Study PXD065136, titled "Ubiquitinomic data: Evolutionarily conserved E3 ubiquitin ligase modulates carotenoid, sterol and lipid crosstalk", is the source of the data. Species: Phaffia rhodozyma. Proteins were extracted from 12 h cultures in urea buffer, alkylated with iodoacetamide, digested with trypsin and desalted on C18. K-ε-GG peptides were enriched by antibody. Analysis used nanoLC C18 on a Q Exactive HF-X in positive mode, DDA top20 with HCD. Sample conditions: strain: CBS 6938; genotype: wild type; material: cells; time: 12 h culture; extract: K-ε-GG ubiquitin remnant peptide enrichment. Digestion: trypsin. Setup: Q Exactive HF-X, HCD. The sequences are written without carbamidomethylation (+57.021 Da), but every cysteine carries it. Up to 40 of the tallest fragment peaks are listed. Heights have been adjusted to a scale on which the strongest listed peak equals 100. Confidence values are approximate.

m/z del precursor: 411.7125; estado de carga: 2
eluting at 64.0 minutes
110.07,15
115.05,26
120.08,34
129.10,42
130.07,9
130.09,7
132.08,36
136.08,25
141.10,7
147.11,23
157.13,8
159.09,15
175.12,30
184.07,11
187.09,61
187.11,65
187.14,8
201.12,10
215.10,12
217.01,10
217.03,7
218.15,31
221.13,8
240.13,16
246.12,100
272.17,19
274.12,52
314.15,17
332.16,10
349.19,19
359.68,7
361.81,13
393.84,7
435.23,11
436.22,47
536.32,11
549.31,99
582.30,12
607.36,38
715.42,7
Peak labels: y1 (147.11) | y2 (218.15) | y3 (349.19) | y4 (436.22) | y5 (549.31) | b2 (274.12) | y1-18 (129.10) | y1-17 (130.09) | y2-17 (201.12) | y3-17 (332.16) | y6-17(2+) (359.68) | a2 (246.12) | imm(W) (159.09)
First choice: SWLSMAK - 0.99
Modifications: none | Calculated monoisotopic mass: 821.4106 Da | Precursor error: -0.1 ppm | Explained intensity: 47% | Cleavages seen: 5 of 6 | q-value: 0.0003 | Observed mass: 821.410 Da | Order not fixed by the main ion series: S1-W2